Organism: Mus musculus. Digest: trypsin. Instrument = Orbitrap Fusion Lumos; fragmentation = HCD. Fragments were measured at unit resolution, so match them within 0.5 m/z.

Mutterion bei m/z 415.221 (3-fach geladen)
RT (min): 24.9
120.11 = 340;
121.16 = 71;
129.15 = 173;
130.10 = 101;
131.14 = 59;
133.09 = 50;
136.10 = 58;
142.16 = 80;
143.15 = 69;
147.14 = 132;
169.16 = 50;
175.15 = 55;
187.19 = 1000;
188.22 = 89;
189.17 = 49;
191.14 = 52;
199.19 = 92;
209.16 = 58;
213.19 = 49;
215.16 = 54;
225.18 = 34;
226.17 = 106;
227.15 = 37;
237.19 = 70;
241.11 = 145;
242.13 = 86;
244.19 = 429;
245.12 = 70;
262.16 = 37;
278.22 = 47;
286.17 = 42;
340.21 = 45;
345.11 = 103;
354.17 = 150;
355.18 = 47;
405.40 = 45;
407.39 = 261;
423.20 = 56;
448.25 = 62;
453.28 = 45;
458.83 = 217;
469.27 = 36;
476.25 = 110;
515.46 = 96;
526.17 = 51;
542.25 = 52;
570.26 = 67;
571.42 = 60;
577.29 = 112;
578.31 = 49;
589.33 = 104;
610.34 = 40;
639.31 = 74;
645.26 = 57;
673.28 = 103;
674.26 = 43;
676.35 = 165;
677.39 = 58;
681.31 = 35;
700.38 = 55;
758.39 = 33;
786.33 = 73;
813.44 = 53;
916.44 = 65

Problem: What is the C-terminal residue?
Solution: K, lysine.

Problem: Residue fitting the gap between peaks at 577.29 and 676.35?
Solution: The peaks are 99.06 apart, matching valine (V) with residue mass 99.07.

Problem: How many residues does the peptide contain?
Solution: The peptide is 11 residues long.

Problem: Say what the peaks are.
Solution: 147.14 y1 | 244.19 y2 | 448.25 y4 | 577.29 y5 | 676.35 y6 | 813.44 y7 | 407.39 y7²⁺ | 916.44 y8 | 458.83 y8²⁺ | 515.46 y9²⁺ | 215.16 b2 | 129.15 y1-H2O | 226.17 y2-H2O | 187.19 a2 | 120.11 F immonium | 578.31 y5 iso1 | 677.39 y6 iso1

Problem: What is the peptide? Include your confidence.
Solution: TIICHVEGFPK
Match confidence: 0.99
Alternatives: none close